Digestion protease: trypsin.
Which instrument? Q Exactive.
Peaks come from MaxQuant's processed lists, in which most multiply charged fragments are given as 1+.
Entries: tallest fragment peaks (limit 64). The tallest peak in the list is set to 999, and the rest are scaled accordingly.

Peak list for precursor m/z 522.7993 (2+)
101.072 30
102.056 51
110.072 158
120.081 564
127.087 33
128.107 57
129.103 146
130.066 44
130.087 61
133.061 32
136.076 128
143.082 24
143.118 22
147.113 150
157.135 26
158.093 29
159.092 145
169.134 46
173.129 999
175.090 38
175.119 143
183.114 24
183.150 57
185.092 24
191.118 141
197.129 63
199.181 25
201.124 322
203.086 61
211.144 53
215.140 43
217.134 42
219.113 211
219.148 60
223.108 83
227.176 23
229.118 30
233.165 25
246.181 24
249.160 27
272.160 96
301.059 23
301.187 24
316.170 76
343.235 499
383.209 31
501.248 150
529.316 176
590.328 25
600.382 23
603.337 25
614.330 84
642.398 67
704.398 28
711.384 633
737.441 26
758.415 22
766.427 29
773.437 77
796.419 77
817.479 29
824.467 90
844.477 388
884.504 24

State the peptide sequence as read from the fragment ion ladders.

The precursor ion (m/z 522.7993, charge 2+) has a neutral mass of 1043.584 Da.

y ladder from the C-terminus, baseline water + proton = 19.018:
y1 147.113: +128.095 = K
y2 246.181: +99.068 = V
y3 343.235: +97.054 = P
y4 529.316: +186.081 = W
y5 642.398: +113.082 = L/I
y6 773.437: +131.039 = M
y7 844.477: +71.040 = A
From the last y ion up to MH+: 200.11 = a mass that would fit L/I + S, or T + V

b series, N-terminal residue first, counted from a proton (1.007):
b2 201.124: +200.117 = a mass that would fit L/I + S, or T + V
b3 272.160: +71.036 = A

Partial sequence: (200.117 Da)AMLWPVK. L = Leu or Ile.

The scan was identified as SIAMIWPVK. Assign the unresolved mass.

SI accounts for the 200.117 gap (calc. 200.116).
Calculated mass 1043.584 Da; observed 1043.584 Da.

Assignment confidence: 0.99
Ions assigned:
147.113: y1
246.181: y2
343.235: y3
529.316: y4
642.398: y5
773.437: y6
844.477: y7
201.124: b2
272.160: b3
129.103: y1-H2O
130.087: y1-NH3
183.114: b2-H2O
173.129: a2
169.134: internal-PV-CO
175.090: internal-AM-CO
197.129: internal-PV
203.086: internal-AM
316.170: internal-IAM
383.209: internal-WPV
159.092: immonium W